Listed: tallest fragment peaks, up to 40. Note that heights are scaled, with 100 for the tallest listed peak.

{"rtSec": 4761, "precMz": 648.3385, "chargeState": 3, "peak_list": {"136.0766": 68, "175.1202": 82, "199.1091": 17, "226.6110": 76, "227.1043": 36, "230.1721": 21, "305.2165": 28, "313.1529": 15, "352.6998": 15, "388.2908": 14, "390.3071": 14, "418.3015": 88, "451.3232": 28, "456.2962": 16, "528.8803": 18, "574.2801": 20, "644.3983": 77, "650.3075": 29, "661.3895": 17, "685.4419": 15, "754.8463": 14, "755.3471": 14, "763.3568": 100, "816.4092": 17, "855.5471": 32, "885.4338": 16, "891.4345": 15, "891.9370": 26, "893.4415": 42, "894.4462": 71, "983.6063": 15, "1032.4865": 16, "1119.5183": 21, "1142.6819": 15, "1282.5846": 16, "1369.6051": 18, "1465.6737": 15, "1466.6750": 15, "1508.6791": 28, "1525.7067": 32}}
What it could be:
1. [+304.2071]-LPEYSSEEIMRER, probability 0.90
PTMs: a TMTpro tag on the N-terminus
Precursor mass error: +7.5 ppm
Intensity explained: 59%
Bond coverage: 4 of 12
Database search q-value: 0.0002
Source protein: E3 ubiquitin-protein ligase HECTD1 (Hectd1, Q69ZR2)
Position in protein: 2593-2605
Species: Mus musculus
Measured neutral mass: 1941.994 Da
Residues the ladder does not order: P2-E3, Y4-E8, I9-E12
Peaks accounted for: immonium Y = 136.0766 | y1 = 175.1202 | int(PE-CO) = 199.1091 | int(PE) = 227.1043 | cleaved tag = 305.2165 | y5^2 = 352.6998 | a1 = 390.3071 | b1 = 418.3015 | y4-NH3 = 574.2801 | b3 = 644.3983 | y10^2 = 650.3075 | y12-NH3^2 = 754.8463 | y12-NH3^2+i = 755.3471 | y12^2 = 763.3568 | y6-NH3 = 816.4092 | y8-NH3 = 1032.4865 | y9-NH3 = 1119.5183 | y10-NH3 = 1282.5846 | y12-NH3 = 1508.6791 | y12 = 1525.7067

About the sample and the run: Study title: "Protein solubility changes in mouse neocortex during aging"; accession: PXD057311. Source species: Mus musculus. Neocortex tissue fractions run on short gels, in-gel trypsin digestion, TMT 18-plex labelling, pooling, basic pH reverse phase fractionation, nano C18 LC-MS/MS (90 min gradient) in data-dependent HCD mode on an Orbitrap. Experimental condition: run type: fraction series; material: neocortex; fraction: basic pH fraction 54. Peptides were generated by digestion with trypsin. MS2 spectra: HCD, acquired on Orbitrap Exploris 480.